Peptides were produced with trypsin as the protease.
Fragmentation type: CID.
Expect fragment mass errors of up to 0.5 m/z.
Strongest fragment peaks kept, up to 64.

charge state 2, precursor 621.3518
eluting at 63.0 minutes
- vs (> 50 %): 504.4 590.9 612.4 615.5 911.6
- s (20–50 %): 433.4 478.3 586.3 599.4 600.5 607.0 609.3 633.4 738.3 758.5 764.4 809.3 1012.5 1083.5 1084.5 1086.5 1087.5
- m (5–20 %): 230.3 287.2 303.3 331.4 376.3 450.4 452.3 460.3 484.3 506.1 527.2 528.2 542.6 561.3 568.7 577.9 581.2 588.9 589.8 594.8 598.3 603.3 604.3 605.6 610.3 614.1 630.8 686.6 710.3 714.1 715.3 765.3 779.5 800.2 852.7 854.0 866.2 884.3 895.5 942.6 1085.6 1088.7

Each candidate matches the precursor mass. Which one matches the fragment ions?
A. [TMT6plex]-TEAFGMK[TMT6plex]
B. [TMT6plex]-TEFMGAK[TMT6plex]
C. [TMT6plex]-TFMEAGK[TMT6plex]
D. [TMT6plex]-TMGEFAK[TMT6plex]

It's C: [TMT6plex]-TFMEAGK[TMT6plex]. b and y ions matched to peaks: 5 for A, 8 for B, 12 for C and 5 for D.

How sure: 99%
Interpreted peaks:
a1 303.3
b1 331.4
y1 376.3
y2 433.4
a2 450.4
b2-18 460.3
b2 478.3
y3 504.4
a3 581.2
b3 609.3
b3 13C 610.3
parent-18^2 612.4
y4 633.4
a4 710.3
b4 738.3
y5 764.4
y5 13C 765.3
b5 809.3
b6 866.2
y6 911.6